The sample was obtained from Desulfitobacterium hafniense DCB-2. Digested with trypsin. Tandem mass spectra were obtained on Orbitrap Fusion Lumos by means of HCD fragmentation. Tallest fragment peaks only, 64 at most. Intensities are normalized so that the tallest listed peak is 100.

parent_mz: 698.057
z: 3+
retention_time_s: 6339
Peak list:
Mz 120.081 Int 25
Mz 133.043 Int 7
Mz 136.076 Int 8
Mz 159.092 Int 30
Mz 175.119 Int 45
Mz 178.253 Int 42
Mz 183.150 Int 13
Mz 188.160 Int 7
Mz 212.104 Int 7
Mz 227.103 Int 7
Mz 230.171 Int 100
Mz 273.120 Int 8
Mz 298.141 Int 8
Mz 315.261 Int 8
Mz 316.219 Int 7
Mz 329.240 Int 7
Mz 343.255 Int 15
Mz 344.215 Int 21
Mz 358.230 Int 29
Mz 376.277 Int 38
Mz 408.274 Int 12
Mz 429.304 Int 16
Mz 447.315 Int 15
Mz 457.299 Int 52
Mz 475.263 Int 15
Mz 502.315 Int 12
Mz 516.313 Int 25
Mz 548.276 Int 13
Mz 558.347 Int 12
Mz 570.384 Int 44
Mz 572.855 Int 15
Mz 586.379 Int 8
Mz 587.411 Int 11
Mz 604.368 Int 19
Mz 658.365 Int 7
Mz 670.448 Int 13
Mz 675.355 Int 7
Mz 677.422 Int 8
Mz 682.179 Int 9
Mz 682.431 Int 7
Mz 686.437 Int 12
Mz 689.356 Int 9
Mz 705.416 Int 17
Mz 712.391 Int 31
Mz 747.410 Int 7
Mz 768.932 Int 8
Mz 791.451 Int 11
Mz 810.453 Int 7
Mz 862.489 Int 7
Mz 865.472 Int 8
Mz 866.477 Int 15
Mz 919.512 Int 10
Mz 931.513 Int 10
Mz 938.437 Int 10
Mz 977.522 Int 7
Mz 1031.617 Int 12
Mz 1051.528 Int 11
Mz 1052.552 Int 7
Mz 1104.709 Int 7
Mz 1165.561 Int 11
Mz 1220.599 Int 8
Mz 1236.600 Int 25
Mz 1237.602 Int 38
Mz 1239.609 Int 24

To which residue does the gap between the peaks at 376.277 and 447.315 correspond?
Between the peaks lies a gap of 71.038, matching alanine (A), for which the residue mass is 71.037.

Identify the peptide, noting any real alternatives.
[+229.1629]-AVGTFPEALQDTWAK[+229.1629]
Probability correct: 95%

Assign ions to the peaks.
376.277 = y1, 447.315 = y2, 977.522 = y6, 457.299 = b3, 558.347 = b4, 705.416 = b5, 931.513 = b7, 429.304 = a3, 677.422 = a5, 298.141 = internal-PEA, 120.081 = immonium F, 159.092 = immonium W, 230.171 = whole tag

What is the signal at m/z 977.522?
That's y6 at m/z 977.522, in other words the last 6 residues (QDTWAK), charge 1+.

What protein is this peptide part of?
Transcriptional regulator, AraC family (Dhaf_2210, B8FSN2), residues 232 to 246.

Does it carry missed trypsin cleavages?
None were missed.

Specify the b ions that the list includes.
b3, b4, b5 and b7.